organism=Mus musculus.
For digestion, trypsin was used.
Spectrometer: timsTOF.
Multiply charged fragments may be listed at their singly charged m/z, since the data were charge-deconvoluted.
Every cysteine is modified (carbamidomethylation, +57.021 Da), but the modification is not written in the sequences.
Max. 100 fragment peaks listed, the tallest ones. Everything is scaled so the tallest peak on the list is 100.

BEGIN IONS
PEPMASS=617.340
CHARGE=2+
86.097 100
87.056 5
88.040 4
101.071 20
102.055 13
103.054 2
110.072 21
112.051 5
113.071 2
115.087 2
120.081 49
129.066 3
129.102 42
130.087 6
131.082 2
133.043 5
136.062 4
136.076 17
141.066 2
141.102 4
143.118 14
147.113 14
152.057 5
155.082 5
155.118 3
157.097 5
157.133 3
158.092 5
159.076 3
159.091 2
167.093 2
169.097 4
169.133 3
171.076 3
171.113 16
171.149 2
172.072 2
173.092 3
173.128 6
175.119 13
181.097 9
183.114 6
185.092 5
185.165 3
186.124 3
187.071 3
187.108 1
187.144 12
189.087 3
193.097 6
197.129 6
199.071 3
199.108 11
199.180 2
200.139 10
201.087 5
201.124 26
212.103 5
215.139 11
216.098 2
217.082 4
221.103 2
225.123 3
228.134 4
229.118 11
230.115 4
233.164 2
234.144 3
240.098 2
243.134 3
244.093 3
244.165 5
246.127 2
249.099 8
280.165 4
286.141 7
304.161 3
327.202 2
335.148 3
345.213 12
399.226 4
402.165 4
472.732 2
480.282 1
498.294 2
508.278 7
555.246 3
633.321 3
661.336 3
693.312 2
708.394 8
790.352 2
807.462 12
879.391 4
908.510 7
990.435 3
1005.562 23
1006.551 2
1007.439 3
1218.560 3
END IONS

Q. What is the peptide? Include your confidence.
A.
1. VEPTVTVYPTK (high)

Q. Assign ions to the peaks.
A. 147.113 -> y1 | 345.213 -> y3 | 508.278 -> y4 | 708.394 -> y6 | 807.462 -> y7 | 908.510 -> y8 | 1005.562 -> y9 | 229.118 -> b2 | 129.102 -> y1-18 | 130.087 -> y1-17 | 327.202 -> y3-18 | 201.124 -> a2 | 102.055 -> imm. E | 136.076 -> imm. Y

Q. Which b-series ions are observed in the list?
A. b2.

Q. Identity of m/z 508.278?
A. m/z 508.278, ion y4, the last 4 residues (YPTK), charge 1+.